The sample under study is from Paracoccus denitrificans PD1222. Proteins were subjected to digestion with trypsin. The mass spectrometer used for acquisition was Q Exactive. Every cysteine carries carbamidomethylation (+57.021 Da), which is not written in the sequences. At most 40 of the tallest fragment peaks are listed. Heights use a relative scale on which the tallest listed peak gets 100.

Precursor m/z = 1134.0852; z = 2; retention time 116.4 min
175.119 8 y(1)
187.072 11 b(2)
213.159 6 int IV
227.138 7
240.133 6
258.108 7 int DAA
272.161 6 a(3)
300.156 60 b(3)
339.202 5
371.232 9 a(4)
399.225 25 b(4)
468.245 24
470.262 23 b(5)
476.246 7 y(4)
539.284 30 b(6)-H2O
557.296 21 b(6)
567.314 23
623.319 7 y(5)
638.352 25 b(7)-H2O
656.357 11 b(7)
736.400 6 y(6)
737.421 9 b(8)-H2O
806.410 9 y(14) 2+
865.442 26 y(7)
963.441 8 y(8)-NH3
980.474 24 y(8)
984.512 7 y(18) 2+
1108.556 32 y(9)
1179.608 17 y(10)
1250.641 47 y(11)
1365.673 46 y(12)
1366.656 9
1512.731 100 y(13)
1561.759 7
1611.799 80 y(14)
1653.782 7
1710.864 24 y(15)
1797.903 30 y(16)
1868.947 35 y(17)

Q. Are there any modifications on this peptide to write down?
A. The answer is no.

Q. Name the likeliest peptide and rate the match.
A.
  GEIVASVVFDAAKDELFTAER	firm